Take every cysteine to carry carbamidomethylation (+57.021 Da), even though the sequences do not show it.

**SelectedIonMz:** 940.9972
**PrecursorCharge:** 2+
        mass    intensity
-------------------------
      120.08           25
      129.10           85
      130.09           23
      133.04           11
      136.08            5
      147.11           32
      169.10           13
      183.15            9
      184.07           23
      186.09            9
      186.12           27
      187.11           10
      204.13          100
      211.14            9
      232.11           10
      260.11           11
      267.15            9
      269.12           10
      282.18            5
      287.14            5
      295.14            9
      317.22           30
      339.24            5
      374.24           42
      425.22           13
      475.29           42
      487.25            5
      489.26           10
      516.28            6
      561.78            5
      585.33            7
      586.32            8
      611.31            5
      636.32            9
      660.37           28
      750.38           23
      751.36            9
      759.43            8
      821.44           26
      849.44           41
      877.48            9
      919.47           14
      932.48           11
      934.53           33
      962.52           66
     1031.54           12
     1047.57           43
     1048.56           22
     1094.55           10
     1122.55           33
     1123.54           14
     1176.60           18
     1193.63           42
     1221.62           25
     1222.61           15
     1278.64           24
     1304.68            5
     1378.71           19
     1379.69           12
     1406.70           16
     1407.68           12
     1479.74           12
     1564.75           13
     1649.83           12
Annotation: y1 = 147.11 | y2 = 204.13 | y3 = 317.22 | y4 = 374.24 | y5 = 475.29 | y7 = 660.37 | y8 = 759.43 | y9 = 919.47 | b4 = 489.26 | b5 = 636.32 | b6 = 750.38 | b7 = 849.44 | b8 = 962.52 | b9 = 1122.55 | b9(2+) = 561.78 | b10 = 1221.62 | b11 = 1278.64 | b12 = 1406.70 | y1-H2O = 129.10 | y1-NH3 = 130.09 | y2-H2O = 186.12 | y2-NH3 = 187.11 | y6-H2O = 585.33 | y6-NH3 = 586.32 | a7 = 821.44 | a8 = 934.53 | a10 = 1193.63 | a12 = 1378.71 | parent-NH3(2+) = 932.48 | int. GQ = 186.09 | int. CV-CO = 232.11 | int. CV = 260.11 | int. GQT-H2O = 269.12 | int. GQT = 287.14 | Imm-F = 120.08 | Imm-C(cam) = 133.04
Putative peptide: RGFQFNVICVGQTGLGK [99%]
Modifications: only the fixed ones
Molecular formula: C83H133N25O23S
Precursor mass error: +3.8 ppm
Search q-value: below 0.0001
Source protein: Cell division control protein 10 (NCU03515, Q1K4P2)
Residues: 31-47

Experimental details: Organism(s): Neurospora crassa. Sample conditions: strain: FGSC 2489; genotype: wild type; medium: Vogel's salts, pre-grown on 2% sucrose; treatment: D-xylose; dose: 2 mM; time: 2 minute. Digestion: trypsin. The instrument in this experiment was Q Exactive.